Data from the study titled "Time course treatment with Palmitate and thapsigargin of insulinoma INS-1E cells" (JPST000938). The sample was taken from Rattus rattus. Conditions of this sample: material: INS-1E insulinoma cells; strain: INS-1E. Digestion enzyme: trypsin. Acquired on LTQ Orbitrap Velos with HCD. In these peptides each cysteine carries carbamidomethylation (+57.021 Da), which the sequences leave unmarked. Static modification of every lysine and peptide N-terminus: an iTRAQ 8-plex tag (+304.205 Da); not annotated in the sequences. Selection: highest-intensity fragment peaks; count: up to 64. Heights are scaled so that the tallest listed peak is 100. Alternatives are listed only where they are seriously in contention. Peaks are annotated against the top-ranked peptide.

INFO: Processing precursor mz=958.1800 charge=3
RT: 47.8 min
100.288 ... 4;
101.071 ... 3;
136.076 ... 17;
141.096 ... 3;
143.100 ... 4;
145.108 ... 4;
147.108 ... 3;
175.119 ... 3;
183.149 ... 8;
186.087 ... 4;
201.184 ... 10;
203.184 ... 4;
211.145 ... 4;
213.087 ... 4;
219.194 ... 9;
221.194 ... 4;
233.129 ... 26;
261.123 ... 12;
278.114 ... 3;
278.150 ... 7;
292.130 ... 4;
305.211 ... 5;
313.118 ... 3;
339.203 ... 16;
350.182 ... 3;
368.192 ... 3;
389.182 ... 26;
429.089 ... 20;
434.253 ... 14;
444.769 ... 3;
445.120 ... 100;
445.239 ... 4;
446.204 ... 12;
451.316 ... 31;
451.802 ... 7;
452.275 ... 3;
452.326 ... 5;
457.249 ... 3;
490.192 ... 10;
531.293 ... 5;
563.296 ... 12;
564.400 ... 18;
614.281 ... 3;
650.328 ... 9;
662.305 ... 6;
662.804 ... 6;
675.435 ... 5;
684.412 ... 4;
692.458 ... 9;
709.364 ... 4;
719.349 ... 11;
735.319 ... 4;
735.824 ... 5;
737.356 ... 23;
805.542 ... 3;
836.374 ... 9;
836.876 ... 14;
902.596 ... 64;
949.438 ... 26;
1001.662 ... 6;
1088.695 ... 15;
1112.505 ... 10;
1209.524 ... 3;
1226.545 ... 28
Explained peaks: y1 451.316, y2 564.400, y3 692.458, y4 805.542, y5 902.596, y5++ 451.802, y6 1001.662, y7 1088.695, b1 434.253, b2 563.296, b3 650.328, b4 737.356, b6 949.438, b7 1112.505, b8 1226.545, y3-NH3 675.435, b4-H2O 719.349, b8-NH3 1209.524, a4 709.364, int. PL-CO 183.149, int. QG 186.087, int. PL 211.145, int. PD 213.087, int. PY-CO 233.129, int. PY 261.123, int. YN 278.114, int. YQ 292.130, int. PLQ 339.203, int. PYQ 389.182, int. PYQG 446.204, int. PDYN 490.192, Q immonium 101.071, Y immonium 136.076, whole tag 305.211, y1 isotope 452.326
What it could be: {"EESSPDYNPYQGISVPLQLK": "near certain"}
Modified residues: only the fixed ones
Calculated monoisotopic mass: 2871.5116 Da
Error: +2.3 ppm
Matched intensity: 64%
Backbone bonds with an ion: 14 of 19
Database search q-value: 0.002
Protein: Secretogranin-2 (Scg2, P10362)
Measured neutral mass: 2871.518 Da
Stretches of unproven order: P5-D6, P9-I13